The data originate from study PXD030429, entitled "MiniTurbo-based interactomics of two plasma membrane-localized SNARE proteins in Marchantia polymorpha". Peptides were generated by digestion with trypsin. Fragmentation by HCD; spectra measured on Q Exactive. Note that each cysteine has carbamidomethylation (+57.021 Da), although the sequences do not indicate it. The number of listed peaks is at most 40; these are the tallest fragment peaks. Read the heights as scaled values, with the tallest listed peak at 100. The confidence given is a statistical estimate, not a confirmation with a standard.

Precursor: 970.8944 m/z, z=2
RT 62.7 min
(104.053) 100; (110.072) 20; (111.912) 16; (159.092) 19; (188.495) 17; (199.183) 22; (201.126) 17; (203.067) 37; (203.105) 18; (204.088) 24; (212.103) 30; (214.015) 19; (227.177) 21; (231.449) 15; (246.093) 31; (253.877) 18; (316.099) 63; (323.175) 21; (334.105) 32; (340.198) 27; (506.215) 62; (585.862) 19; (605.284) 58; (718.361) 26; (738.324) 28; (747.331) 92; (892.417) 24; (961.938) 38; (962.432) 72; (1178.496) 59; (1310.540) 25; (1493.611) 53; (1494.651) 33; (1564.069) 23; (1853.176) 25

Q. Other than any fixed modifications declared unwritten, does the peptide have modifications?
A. No modification to report.

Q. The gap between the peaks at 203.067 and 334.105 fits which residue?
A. Observed difference: 131.038. Matching residue: methionine (M). Residue mass: 131.040.

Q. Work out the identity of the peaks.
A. 506.215 = y4; 605.284 = y5 +V; 718.361 = y6 +I; 962.432 = y8 +ED; 1178.496 = y10 +SE; 1493.611 = y13 +PSM; 747.331 = y13^2; 203.067 = b2 +DS; 334.105 = b3 +M; 738.324 = y13-H2O^2; 316.099 = b3-H2O; 212.103 = internal NP; 104.053 = Imm-M

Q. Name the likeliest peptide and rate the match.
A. DSMNPSMSEEDIVNGCR, probability 0.99